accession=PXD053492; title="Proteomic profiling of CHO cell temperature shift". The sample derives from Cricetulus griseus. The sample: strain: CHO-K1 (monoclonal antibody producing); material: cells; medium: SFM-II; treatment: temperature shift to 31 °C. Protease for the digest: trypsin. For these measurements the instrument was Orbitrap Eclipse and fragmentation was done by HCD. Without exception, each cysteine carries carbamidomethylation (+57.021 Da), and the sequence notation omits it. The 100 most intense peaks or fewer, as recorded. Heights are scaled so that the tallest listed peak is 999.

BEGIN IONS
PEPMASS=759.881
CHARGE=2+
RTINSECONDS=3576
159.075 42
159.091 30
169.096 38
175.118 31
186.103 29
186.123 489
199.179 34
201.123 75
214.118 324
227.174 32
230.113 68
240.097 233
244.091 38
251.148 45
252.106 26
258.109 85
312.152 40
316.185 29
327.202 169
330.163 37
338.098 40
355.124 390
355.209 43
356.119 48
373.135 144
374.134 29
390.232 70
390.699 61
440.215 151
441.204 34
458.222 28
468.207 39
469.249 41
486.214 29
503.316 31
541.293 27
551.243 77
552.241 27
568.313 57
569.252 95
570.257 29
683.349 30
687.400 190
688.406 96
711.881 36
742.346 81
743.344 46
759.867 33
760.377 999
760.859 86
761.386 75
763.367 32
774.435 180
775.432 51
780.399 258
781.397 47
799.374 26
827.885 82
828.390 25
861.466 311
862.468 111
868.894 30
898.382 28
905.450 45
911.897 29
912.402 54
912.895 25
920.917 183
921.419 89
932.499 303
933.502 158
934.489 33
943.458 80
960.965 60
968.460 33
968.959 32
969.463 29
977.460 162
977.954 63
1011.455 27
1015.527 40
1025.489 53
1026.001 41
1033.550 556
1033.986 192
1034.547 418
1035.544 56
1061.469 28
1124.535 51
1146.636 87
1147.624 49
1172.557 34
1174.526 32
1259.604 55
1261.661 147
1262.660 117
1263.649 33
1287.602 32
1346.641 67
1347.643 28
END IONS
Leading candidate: EQDITASSPSLSGVK (99%)
Chemical formula: C63H107N17O26 | Calculated monoisotopic mass: 1517.7573 Da | Intensity explained: 45% | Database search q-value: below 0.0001
Annotation: 1033.550 [y11], 1034.547 [y11 M+1], 355.124 [b3-18], 861.466 [y9], 932.499 [y10], 240.097 [b2-18], 687.400 [y7], 774.435 [y8], 933.502 [y10 M+1], 1261.661 [y13], 373.135 [b3], 1262.660 [y13 M+1], 862.468 [y9 M+1], 688.406 [y7 M+1], 569.252 [b5-18], 1146.636 [y12], 258.109 [b2], 201.123 [internal SL], 390.232 [y4], 230.113 [a2], 1035.544 [y11 M+2], 912.402 [b9-17], 775.432 [y8 M+1], 159.075 [internal AS], 312.152 [internal DIT-18], 1015.527 [y11-18], 468.207 [b4-18], 244.091 [internal QD], 330.163 [internal DIT], 503.316 [y5], 486.214 [b4], 570.257 [b5-18 M+1], 458.222 [a4], 541.293 [internal PSLSGV]
Probable second peptide in the scan: NVIIWGNHSSTQYPDVNHAK (3+, m/z 760.71): 214.118 [b2], 327.202 [b3], 355.209 [y3], 469.249 [y4], 683.349 [y6], 780.399 [y7], 934.489 [b8], 943.458 [y8], 1259.604 [y11]